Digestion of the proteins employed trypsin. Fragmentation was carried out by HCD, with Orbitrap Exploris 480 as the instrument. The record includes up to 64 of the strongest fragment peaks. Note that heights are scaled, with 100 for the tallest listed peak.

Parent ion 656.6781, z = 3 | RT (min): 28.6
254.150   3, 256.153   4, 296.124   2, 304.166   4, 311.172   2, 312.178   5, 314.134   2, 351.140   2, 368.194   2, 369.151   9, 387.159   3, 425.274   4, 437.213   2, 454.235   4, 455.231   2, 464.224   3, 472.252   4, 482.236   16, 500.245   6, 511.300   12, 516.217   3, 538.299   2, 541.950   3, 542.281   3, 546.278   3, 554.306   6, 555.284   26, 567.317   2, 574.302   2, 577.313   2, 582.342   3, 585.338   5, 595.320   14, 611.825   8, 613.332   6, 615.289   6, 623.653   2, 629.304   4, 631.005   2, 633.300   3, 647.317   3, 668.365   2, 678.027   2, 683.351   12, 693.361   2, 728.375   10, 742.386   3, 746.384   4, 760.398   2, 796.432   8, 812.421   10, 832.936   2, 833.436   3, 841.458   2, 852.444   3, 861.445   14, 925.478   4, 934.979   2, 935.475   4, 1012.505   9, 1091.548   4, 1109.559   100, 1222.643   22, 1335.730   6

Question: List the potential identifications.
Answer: VFGGGGGTILPSEIEELHR
Assignment confidence: near certain, 99%

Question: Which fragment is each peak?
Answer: y2 = 312.178 | y4 = 554.306 | y5 = 683.351 | y6 = 796.432 | y7 = 925.478 | y8 = 1012.505 | y9 = 1109.559 | y9^2 = 555.284 | y10 = 1222.643 | y10^2 = 611.825 | y11 = 1335.730 | y11^2 = 668.365 | y16^2 = 832.936 | y17^2 = 861.445 | y18^2 = 934.979 | y18^3 = 623.653 | b3 = 304.166 | b8 = 633.300 | b9 = 746.384 | y7-18^2 = 454.235 | y9-18 = 1091.548 | y9-18^2 = 546.278 | y17-18^2 = 852.444 | b8-18 = 615.289 | b9-18 = 728.375 | b10-18 = 841.458 | internal PSE-18 = 296.124 | internal PSE = 314.134 | internal TILP = 425.274 | y16^2 M+1 = 833.436 | y18^2 M+1 = 935.475